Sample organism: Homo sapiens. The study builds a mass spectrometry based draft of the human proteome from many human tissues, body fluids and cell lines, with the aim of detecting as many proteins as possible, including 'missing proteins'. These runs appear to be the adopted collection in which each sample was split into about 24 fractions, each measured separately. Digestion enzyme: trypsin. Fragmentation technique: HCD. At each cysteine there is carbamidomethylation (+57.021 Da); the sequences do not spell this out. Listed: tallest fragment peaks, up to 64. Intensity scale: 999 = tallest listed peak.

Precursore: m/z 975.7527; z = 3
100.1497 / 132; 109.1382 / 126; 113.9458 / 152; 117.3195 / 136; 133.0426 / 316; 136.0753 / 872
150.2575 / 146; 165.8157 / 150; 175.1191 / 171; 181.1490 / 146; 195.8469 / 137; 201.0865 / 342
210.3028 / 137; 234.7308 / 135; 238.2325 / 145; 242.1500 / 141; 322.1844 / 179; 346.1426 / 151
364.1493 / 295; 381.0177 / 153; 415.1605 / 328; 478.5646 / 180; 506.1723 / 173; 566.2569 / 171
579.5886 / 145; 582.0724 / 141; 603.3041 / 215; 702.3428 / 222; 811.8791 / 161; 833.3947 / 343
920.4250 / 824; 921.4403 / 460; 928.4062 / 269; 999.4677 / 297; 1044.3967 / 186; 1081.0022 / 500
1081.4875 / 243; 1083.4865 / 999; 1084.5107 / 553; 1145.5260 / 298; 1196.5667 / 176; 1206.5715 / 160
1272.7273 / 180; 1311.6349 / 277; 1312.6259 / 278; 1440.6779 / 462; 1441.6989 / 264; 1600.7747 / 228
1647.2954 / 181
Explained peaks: imm(C(cam)) at 133.04 | imm(Y) at 136.08 | y1 at 175.12 | b2 at 201.09 | y2 at 322.18 | b3-18 at 346.14 | b3 at 364.15 | b4-18 at 506.17 | y5 at 603.30 | y7 at 833.39 | y8 at 920.43 | y9 at 1083.49 | y10 at 1196.57
Peptide: EAYCLQYSNN[+0.9840]LQEDIYSETSGHFR
Probability correct: 0.25
Other contenders: EAYCLQYSN[+0.9840]NLQEDIYSETSGHFR 0.25; EAYCLQYSNNLQ[+0.9840]EDIYSETSGHFR 0.15; EAYCLQ[+0.9840]YSNNLQEDIYSETSGHFR 0.15; something unlisted 0.20
From protein: Annexin A10 (ANXA10, Q9UJ72); Species: Homo sapiens